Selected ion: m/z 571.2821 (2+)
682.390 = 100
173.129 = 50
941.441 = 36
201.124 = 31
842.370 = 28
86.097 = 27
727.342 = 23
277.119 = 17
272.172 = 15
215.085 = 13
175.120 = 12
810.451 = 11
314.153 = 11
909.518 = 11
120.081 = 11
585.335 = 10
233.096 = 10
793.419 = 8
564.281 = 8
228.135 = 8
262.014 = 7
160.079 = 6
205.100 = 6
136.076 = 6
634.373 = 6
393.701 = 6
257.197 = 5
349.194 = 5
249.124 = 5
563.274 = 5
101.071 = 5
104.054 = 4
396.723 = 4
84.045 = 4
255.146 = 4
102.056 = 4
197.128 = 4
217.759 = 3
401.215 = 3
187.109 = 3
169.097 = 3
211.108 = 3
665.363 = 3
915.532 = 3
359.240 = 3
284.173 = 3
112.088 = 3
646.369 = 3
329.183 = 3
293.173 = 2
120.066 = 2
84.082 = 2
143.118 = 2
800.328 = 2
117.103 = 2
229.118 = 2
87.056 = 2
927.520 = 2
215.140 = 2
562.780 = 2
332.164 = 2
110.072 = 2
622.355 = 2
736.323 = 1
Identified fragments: 173.129 [a2]; 941.441 [y7]; 201.124 [b2]; 842.370 [y6]; 86.097 [imm L/I]; 727.342 [y5]; 272.172 [y2]; 175.120 [y1]; 564.281 [y4]; 136.076 [imm Y]; 84.045 [imm E-18]; 255.146 [y2-17]; 102.056 [imm E]; 401.215 [y3]; 112.088 [imm R-17]
Possible peptides:
* SIVDYYEPR - very strong, 99%
Chemical formula: C52H76N12O17; Calculated monoisotopic mass: 1140.5451 Da; Backbone bonds with an ion: 7 of 8; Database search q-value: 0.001; Species: Homo sapiens; Precursor neutral mass: 1140.550 Da

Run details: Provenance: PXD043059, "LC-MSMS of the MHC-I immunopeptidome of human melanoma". The sample is from Homo sapiens. Sample details: extract: MHC class I immunoprecipitated peptides. The workflow contained no protease digestion step. MS/MS acquired on orbitrap.